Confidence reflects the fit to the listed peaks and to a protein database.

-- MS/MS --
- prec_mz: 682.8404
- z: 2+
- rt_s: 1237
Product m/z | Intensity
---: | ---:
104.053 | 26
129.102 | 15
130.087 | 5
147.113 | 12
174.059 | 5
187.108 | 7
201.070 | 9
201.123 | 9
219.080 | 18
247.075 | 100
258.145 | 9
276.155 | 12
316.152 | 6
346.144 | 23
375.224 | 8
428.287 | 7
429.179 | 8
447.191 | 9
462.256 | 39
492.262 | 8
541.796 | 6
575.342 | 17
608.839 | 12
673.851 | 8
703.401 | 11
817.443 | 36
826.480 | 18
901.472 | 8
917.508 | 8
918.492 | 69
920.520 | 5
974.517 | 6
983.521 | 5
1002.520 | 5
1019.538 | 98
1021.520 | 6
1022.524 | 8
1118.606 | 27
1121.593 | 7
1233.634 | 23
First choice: MDVTTNQISVEK
Conf.: confident, 99%
Formula: C56H97N15O22S | Matched intensity: 84% | Cleavages seen: 11 of 11 | Taxon: Cellulophaga lytica | Observed mass: 1363.666 Da | Stretches of unproven order: none
Labelled peaks: immonium M at 104.053, y_1-H2O at 129.102, y_1-NH3 at 130.087, y_1 at 147.113, int(SV) at 187.108, int(VT) at 201.123, a_2 at 219.080, b_2 at 247.075, y_2-H2O at 258.145, y_2 at 276.155, int(DVT) at 316.152, b_3 at 346.144, y_3 at 375.224, b_4-H2O at 429.179, b_4 at 447.191, y_4 at 462.256, y_5 at 575.342, y_6 at 703.401, y_7 at 817.443, y_8-NH3 at 901.472, y_8 at 918.492, y_9-NH3 at 1002.520, y_9 at 1019.538, y_10 at 1118.606, y_11 at 1233.634

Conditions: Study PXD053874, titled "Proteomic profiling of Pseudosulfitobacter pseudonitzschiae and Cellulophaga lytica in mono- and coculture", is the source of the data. Species listed for the study: Cellulophaga lytica and Pseudosulfitobacter pseudonitzschiae. Sample conditions: material: cells from agar colonies; medium: RMAR agar (1.2% agar). The proteins underwent trypsin digestion. Instrument used: Orbitrap Exploris 480. Fragmentation used: HCD.